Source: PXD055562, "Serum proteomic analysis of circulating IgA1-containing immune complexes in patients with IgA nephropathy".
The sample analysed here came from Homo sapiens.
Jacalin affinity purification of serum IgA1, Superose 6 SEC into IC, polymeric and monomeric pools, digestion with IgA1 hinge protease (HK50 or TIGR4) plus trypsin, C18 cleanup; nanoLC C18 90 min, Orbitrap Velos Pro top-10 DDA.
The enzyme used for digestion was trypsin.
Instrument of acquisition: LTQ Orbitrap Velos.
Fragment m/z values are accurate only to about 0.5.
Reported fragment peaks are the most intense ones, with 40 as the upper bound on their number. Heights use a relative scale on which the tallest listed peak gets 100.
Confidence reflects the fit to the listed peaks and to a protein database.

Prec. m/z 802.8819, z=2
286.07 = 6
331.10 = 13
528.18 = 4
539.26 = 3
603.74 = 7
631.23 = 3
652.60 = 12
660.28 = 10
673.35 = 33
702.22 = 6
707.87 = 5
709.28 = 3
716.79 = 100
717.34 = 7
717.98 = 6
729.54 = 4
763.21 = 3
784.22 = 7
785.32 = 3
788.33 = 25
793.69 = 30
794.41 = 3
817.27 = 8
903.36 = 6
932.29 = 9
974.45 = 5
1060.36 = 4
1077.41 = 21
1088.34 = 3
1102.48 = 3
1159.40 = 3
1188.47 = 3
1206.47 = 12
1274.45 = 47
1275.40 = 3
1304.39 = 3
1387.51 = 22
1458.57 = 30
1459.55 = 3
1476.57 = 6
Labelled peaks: 286.07 is b_3+; 331.10 is y_3+; 528.18 is b_5+; 539.26 is y_10++; 603.74 is y_11++; 631.23 is b_6+; 660.28 is y_12++; 673.35 is y_6+; 702.22 is b_7+; 707.87 is y_13-H2O++; 716.79 is y_13++; 788.33 is y_7+; 793.69 is parent-H2O++; 817.27 is b_8+; 903.36 is y_8+; 932.29 is b_9+; 974.45 is y_9+; 1077.41 is y_10+; 1088.34 is b_10+; 1159.40 is b_11+; 1188.47 is y_11-H2O+; 1206.47 is y_11+; 1274.45 is b_12+; 1275.40 is b_12+ 13C; 1387.51 is b_13+; 1458.57 is b_14+; 1459.55 is b_14+ 13C
Top hit: GDLLECADDRADLAK - very high, 99%
Monoisotopic mass: 1603.7512 Da; Bonds covered: 13 of 14; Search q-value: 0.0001; Stretches of unproven order: G1-D2